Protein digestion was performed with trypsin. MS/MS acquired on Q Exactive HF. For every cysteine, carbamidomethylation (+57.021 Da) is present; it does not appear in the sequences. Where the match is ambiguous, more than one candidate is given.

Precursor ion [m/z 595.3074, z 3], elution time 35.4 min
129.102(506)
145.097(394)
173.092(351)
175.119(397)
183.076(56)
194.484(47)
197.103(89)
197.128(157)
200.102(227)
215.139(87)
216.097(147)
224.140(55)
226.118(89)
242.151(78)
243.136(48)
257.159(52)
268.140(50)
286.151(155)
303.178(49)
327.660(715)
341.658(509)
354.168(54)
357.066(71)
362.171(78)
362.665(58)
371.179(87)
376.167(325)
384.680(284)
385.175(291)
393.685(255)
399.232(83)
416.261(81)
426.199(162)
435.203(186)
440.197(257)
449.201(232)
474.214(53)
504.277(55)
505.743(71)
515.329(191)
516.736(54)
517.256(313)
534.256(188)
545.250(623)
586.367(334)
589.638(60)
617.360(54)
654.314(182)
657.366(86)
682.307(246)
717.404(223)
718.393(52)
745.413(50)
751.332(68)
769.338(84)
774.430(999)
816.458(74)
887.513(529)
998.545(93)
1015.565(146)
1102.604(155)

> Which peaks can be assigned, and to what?
175.12 = y1, 197.10 = b2-NH3, 216.10 = SQ internal, 242.15 = QL internal, 286.15 = y2-NH3, 303.18 = y2, 341.66 = b6(2+), 376.17 = b7-H2O(2+), 385.18 = b7(2+), 399.23 = y3-NH3, 416.26 = y3, 440.20 = b8-H2O(2+), 449.20 = b8(2+), 474.21 = b4, 505.74 = b9(2+), 515.33 = y4, 517.26 = a5, 534.26 = b10(2+), 545.25 = b5, 586.37 = y5, 589.64 = p-NH3(3+), 654.31 = a6, 682.31 = b6, 717.40 = y6, 751.33 = b7-H2O, 769.34 = b7, 774.43 = y7, 887.51 = y8, 998.55 = y9-NH3, 1015.57 = y9, 1102.60 = y10

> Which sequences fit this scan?
* GREMAHSQLGMAVLQR | 99%

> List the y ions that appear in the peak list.
y1, y2, y3, y4, y5, y6, y7, y8, y9 and y10.

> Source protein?
Translation initiation factor IF-3 (infC, A0A1I7MU86, Hyphomicrobium facile), residues 132 to 147 (other genes whose proteins hold it: 1).

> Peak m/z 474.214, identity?
The signal at m/z 474.214 corresponds to b4, namely the first 4 residues (GREM), charge 1+.